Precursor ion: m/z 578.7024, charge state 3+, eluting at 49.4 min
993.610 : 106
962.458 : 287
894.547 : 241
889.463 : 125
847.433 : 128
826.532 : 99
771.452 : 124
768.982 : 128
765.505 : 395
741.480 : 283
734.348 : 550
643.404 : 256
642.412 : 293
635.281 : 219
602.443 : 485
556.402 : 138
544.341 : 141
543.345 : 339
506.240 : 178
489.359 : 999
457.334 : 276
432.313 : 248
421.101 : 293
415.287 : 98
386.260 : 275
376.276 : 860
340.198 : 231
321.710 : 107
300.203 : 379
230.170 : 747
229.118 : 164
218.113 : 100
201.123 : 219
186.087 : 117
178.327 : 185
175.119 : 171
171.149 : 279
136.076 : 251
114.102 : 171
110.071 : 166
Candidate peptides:
1) VVK[TMT6plex]GQVEYLLK[TMT6plex]: strong
Molecular formula: C76[13C]8H142N16[15N]2O20; Calculated mass: 1733.0857 Da; Error: -0.2 ppm; Bonds covered: 7 of 10; Species: Homo sapiens; Observed mass: 1733.085 Da; Residues the ladder does not order: V1-K3, G4-Q5
Explained peaks:
ion	m/z
imm(Y)	136.08
a2	171.15
cleaved tag	230.17
y1	376.28
y2	489.36
int. K[TMT6plex]GQ	543.35
b3	556.40
y3	602.44
int. VK[TMT6plex]GQ	642.41
b5	741.48
y4	765.51
y5	894.55
y6	993.61

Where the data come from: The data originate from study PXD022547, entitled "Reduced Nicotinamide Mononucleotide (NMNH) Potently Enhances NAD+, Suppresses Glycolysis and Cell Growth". The sample originates from Homo sapiens. Recorded for this sample: material: cultured cells. The sample was digested using trypsin. Spectra were recorded on Orbitrap Fusion Lumos using HCD fragmentation.